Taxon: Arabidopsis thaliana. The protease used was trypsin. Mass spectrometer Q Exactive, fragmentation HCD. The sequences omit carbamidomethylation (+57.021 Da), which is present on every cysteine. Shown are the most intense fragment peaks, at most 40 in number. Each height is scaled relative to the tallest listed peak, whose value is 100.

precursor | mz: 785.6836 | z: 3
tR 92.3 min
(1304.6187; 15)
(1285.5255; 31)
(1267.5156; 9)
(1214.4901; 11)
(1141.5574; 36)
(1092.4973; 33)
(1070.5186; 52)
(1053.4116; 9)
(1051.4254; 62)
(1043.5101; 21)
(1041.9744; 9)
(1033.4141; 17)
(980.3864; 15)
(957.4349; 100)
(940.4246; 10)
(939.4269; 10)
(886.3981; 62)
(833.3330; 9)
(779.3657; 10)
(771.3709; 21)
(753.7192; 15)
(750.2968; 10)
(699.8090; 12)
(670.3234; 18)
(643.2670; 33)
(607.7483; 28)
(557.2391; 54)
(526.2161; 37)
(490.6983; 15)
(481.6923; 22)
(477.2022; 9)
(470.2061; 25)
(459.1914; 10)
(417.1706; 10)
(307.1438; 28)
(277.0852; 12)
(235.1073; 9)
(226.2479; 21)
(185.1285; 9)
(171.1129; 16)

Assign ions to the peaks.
{"y2 +CK": 307.1438, "y3 +Y": 470.2061, "y4 +S": 557.2391, "y5 +I": 670.3234, "y6 +T": 771.3709, "y7 +D": 886.3981, "y8 +A": 957.4349, "y9 +I": 1070.5186, "y10 +A": 1141.5574, "y11 +Y": 1304.6187, "b2 +M[+15.9949]E": 277.0852, "b4 +TV": 477.2022, "b7 +GSE": 750.2968, "b9 +TE": 980.3864, "b10 +A": 1051.4254, "b11 +Y": 1214.4901, "b12 +A": 1285.5255, "y8-H2O": 939.4269, "b4-H2O": 459.1914, "b8-H2O": 833.3330, "b10-H2O": 1033.4141, "b12-H2O": 1267.5156, "internal AI": 185.1285, "internal AY": 235.1073, "y8-H2O 13C": 940.4246}

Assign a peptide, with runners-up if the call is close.
M[+15.9949]ETVGSETEAYAIADTISYCK
Certainty: secure